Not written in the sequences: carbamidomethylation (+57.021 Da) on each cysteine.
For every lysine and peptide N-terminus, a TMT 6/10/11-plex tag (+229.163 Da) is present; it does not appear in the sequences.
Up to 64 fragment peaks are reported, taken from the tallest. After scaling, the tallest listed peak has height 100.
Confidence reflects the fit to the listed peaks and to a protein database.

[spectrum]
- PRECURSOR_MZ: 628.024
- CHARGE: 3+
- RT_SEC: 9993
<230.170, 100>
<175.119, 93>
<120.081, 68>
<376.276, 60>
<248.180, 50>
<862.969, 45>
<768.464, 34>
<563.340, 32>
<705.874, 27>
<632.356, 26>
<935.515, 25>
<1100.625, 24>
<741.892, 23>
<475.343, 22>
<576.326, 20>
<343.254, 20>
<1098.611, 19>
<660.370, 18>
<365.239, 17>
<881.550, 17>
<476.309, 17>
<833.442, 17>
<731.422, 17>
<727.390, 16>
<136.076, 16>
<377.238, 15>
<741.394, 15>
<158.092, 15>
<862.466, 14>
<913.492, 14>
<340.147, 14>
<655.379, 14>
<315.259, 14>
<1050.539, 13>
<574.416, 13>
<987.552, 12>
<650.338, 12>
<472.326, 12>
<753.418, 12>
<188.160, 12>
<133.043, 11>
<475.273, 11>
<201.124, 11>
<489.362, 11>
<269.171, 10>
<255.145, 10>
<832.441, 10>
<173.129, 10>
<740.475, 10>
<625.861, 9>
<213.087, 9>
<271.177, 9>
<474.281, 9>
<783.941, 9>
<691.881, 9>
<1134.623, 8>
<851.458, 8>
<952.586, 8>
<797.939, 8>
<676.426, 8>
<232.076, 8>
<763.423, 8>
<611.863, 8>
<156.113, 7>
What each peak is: {"y1+ +R": 175.12, "y4+ +ALL": 472.33, "y5+ +C": 632.36, "y6+ +V": 731.42, "y8+ +GF": 935.52, "y9+ +D": 1050.54, "y11++ +LR": 660.37, "y13++ +VS": 753.42, "b1+ +F": 377.24, "b2+ +V": 476.31, "b3+ +S": 563.34, "b4+ +L": 676.43, "b6++ +RD": 474.28, "b8++ +GF": 576.33, "b9++ +V": 625.86, "b10++ +C": 705.87, "b11++ +A": 741.39, "b12++ +L": 797.94, "y1-NH3+": 158.09, "y2-NH3+": 271.18, "b7-NH3+": 987.55, "b8-NH3+": 1134.62, "immonium F": 120.08, "immonium C(cam)": 133.04, "whole tag": 230.17, "b11++ isotope": 741.89}
Leading candidate: FVSLRDGFVCALLR [high, 99%]
PTMs: only the fixed ones
Calculated monoisotopic mass: 1881.0498 Da
Matched intensity: 50%
Backbone bonds with an ion: 12 of 13
Protein match: Protein THEM6 (THEM6, Q8WUY1)
Residues: 137-150
Taxon: Homo sapiens
Order taken from the database: G7-F8

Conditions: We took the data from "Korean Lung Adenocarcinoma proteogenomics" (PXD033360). The sample comes from Homo sapiens. Conditions of this sample: material: lung tissue; clinical group: never-smoker lung adenocarcinoma without EGFR or ALK alteration; extract: tryptic peptides, high-pH reversed-phase fraction, global proteome; fraction: 4. Digestion was done with trypsin. Note that the data were acquired on Q Exactive with HCD fragmentation.